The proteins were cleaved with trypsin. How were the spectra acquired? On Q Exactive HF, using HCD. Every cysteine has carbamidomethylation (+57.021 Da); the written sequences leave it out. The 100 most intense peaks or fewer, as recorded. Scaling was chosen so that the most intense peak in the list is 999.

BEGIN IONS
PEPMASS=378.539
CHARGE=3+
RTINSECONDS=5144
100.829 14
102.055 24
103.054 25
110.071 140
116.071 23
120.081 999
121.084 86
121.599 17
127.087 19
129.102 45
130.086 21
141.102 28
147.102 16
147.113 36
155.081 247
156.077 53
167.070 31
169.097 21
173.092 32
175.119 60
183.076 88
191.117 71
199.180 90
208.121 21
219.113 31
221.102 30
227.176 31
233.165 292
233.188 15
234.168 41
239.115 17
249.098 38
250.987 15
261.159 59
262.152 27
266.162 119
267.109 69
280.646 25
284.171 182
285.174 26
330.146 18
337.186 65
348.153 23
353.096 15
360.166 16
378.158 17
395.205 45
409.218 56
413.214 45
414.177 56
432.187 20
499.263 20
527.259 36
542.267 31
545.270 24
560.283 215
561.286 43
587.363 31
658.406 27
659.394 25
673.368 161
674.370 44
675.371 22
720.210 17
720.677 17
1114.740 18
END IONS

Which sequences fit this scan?
EAFILFEHK
Est. probability: 99%

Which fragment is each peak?
120.081 = F immonium, 233.165 = internal FI-CO, 560.283 = y(4), 284.171 = y(2), 673.368 = y(5), 110.071 = H immonium, 266.162 = y(2)-H2O, 199.180 = internal IL-CO, 183.076 = b(2)-H2O, 121.084 = F immonium M+1, 191.117 = internal AF-CO, 267.109 = internal EH, 337.186 = y(5) 2+, 261.159 = internal FI, 414.177 = internal FEH, 395.205 = y(3)-H2O, 129.102 = y(1)-H2O, 413.214 = y(3), 674.370 = y(5) M+1, 561.286 = y(4) M+1, 234.168 = internal FI-CO M+1, 249.098 = internal EH-H2O, 147.113 = y(1), 527.259 = internal LFEH, 173.092 = a(2), 219.113 = internal AF, 227.176 = internal IL, 542.267 = y(4)-H2O, 285.174 = y(2) M+1, 280.646 = y(4) 2+, 102.055 = a(1), 348.153 = b(3), 675.371 = y(5) M+2, 130.086 = y(1)-NH3, 330.146 = b(3)-H2O, 239.115 = internal EH-CO

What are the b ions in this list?
b3.

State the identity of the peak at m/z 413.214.
Peak m/z 413.214 -> y(3): the last 3 residues (EHK), charge 1+.

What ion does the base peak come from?
m/z: 120.081 | Ion: F immonium | Description: the immonium ion of phenylalanine